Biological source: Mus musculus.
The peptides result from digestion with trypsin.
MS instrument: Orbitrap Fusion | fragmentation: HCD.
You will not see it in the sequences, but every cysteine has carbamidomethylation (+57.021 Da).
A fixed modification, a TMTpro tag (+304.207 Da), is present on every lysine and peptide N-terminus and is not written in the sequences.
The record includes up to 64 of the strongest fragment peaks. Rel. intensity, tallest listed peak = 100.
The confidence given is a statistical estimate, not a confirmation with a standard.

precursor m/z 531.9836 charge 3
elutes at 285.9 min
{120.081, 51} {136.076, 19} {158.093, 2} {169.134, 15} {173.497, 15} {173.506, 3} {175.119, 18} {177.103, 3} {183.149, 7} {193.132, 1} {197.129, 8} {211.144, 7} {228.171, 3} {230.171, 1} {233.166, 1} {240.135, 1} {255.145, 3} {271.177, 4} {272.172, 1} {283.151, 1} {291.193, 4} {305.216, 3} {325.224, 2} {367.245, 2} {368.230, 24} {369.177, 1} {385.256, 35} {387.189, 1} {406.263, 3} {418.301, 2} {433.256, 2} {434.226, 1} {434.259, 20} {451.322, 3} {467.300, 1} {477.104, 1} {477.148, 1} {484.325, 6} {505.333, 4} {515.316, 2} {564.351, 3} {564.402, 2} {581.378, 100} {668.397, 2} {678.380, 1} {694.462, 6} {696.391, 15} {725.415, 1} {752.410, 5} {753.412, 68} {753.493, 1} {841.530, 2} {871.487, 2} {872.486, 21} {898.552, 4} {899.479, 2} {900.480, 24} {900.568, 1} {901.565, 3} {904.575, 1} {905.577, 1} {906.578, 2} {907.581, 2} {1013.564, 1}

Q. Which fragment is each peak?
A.
imm(F): 120.081
imm(Y): 136.076
y1-17: 158.093
int(PV-28): 169.134
y1: 175.119
int(LP-28): 183.149
y3^2+: 193.132
int(PV): 197.129
int(LP): 211.144
y2-17: 271.177
y5^2+: 291.193
whole tag: 305.216
y3-18: 367.245
y3-17: 368.230
y3: 385.256
a1: 406.263
b1: 434.259
y4-17: 467.300
y4: 484.325
a2: 505.333
b2-18: 515.316
y5-17: 564.351
y5: 581.378
a3: 668.397
b3-18: 678.380
y6: 694.462
b3: 696.391
a4: 725.415
b4: 753.412
y7: 841.530
a5: 872.486
y8: 898.552
b5: 900.480
b6: 1013.564

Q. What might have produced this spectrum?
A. EVYGFLPVPLR
Assignment confidence: near certain